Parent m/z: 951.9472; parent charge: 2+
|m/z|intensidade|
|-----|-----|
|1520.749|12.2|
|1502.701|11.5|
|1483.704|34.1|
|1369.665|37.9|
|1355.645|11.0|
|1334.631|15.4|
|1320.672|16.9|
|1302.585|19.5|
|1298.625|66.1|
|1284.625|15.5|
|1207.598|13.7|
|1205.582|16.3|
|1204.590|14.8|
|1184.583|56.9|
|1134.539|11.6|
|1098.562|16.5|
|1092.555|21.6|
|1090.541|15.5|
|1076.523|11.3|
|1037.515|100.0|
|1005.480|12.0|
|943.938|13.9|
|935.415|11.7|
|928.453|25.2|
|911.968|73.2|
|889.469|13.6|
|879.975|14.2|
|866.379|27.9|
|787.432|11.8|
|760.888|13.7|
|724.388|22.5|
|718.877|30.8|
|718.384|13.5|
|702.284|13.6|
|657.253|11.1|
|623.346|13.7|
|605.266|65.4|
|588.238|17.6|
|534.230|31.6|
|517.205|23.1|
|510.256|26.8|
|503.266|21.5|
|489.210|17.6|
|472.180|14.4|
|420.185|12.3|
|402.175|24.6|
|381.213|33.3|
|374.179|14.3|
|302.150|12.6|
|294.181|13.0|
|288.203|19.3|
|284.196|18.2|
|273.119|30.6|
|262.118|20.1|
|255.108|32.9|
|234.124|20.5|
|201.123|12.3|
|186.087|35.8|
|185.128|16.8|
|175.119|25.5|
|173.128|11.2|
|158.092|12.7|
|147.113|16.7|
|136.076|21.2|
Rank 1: (cam)-AGSFNANFSPETLESFK
P(correct): 45%
Lower-ranked matches: none of these [55%]
Assignments:
y9: 1037.52
y11: 1298.63
b6: 605.27
y10: 1184.58
y12: 1369.67
b2: 186.09
y13: 1483.70
y3: 381.21
b3-H2O: 255.11
b5: 534.23
b3: 273.12
b8: 866.38
y4: 510.26
b4-H2O: 402.18
b5-NH3: 517.21
y6: 724.39
FN-CO internal: 234.12
FN internal: 262.12
b6-NH3: 588.24
y1: 147.11
y5: 623.35
b7-NH3: 702.28
y2: 294.18
a2: 158.09
b4: 420.19

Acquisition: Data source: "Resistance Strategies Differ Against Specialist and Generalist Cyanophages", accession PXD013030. Sample details: organism: Synechococcus; treatment: cyanophage infection. Digestion: trypsin. Spectra were recorded on Q Exactive using HCD fragmentation.